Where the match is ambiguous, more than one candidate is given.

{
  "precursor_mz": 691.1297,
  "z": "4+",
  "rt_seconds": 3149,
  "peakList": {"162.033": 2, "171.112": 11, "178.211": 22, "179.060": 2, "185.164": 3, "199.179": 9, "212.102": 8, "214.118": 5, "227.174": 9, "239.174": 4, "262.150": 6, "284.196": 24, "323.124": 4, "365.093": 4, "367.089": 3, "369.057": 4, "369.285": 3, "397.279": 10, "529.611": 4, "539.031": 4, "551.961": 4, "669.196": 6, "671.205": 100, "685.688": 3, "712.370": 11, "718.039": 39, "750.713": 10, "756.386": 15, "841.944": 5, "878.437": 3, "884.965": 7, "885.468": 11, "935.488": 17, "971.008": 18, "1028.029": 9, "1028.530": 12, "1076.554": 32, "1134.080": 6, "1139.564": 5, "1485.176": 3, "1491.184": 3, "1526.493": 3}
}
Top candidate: AVLIVNPNATSTTAAGRDLLAHALESR
P(correct): 90%
Runners-up: n/a
Chemical formula: C118H201N37O39; Monoisotopic mass: 2760.4882 Da; Precursor mass error: +0.5 ppm; From protein: Diacylglycerol kinase catalytic region (MSMEI_1879, I7G5B6); Protein positions: 3-29; Precursor neutral mass: 2760.490 Da
Peak labels:
171.112	b2
199.179	internal LI-CO
212.102	internal NP
214.118	internal VN
227.174	internal LI
262.150	y2
284.196	b3
369.285	a4
397.279	b4
685.688	y20+++
712.370	y6
718.039	y21+++
884.965	y17++
885.468	y17++ iso1
935.488	y18++
971.008	y19++
1028.029	y20++
1028.530	y20++ iso1
1076.554	y21++

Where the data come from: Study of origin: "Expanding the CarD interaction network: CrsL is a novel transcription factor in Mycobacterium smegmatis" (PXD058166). The sample is from Mycolicibacterium smegmatis. Conditions of this sample: material: cells; genotype: wild type (untagged); time: stationary phase (24 h); medium: Middlebrook 7H9 with 0.2% glycerol and 0.05% Tween 80; extract: anti-FLAG immunoprecipitation eluate. The enzyme used for digestion was trypsin. Fragment spectra were generated by HCD and measured on Orbitrap Fusion Lumos.